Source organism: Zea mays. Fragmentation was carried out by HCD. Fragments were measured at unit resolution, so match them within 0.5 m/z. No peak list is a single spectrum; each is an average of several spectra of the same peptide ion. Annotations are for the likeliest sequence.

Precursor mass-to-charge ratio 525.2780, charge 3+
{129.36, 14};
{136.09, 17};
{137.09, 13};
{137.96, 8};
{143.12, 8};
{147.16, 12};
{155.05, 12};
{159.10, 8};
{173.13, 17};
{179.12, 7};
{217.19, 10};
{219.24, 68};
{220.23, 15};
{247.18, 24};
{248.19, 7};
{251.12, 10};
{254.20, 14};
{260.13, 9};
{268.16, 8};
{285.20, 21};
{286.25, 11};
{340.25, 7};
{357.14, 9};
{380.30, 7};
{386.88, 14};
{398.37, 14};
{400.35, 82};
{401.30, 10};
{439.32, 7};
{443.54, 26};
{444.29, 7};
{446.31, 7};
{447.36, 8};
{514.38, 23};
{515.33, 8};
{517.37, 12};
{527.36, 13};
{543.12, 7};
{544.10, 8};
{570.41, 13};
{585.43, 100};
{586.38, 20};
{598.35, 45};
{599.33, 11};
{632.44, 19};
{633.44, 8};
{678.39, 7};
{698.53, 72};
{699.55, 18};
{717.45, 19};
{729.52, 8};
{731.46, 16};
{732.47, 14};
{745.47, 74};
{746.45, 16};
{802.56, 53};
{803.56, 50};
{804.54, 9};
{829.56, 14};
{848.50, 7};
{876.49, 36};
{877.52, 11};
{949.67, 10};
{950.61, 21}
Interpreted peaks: 147.16 y1, 400.35 y4, 514.38 y5, 585.43 y6, 698.53 y7, 829.56 y8, 285.20 b2, 143.12 b2^2+, 398.37 b3, 527.36 b4, 598.35 b5, 745.47 b6, 876.49 b7, 380.30 b3-18, 570.41 a5, 717.45 a6, 401.30 y4 iso1, 515.33 y5 iso1, 586.38 y6 iso1, 599.33 b5 iso1, 699.55 y7 iso1, 746.45 b6 iso1, 877.52 b7 iso1
Sequence: FHLEAFMIANPGVK, very high
Calculated monoisotopic mass: 1572.8123 Da | Bond coverage: 10 of 13